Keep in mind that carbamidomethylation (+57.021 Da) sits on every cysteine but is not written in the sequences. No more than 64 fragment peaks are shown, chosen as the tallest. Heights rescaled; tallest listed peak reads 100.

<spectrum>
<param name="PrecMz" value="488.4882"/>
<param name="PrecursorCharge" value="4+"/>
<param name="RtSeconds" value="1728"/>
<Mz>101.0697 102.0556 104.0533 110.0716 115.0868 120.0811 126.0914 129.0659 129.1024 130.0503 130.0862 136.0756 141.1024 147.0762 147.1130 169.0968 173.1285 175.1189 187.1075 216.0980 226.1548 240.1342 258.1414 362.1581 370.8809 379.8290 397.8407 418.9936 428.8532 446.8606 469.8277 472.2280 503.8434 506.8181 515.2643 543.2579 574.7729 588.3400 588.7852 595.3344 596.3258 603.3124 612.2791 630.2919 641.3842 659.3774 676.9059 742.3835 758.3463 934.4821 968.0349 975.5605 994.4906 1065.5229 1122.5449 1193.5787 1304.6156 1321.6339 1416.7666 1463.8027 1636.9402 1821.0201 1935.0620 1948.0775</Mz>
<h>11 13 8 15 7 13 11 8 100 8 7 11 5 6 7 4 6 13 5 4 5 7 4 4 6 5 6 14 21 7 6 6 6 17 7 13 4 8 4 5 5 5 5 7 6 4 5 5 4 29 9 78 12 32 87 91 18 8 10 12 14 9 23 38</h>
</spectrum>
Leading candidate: GSNRGASQAGMTGYGRPRQ, high
Modified residues: none; Formula: C77H127N31O27S; Theoretical neutral mass: 1949.9238 Da; Share of listed intensity explained: 40%; Bonds covered: 8 of 18; Measured neutral mass: 1949.924 Da
What each peak is: 101.0697 imm. Q | 104.0533 imm. M | 129.0659 y(1)-H2O | 130.0503 y(1)-NH3 | 136.0756 imm. Y | 147.0762 y(1) | 216.0980 GAS internal | 472.2280 b(5) | 515.2643 a(6) | 543.2579 b(6) | 588.7852 y(11)-NH3++ | 596.3258 y(5)-NH3 | 612.2791 b(7)-H2O | 630.2919 b(7) | 758.3463 b(8) | 934.4821 y(8) | 1065.5229 y(9) | 1122.5449 y(10) | 1193.5787 y(11) | 1304.6156 y(12)-NH3 | 1321.6339 y(12)

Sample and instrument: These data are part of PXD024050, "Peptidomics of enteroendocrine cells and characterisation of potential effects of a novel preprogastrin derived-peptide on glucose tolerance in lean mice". Source organism: Mus musculus. The peptides were analyzed without enzymatic digestion. Instrument = Q Exactive.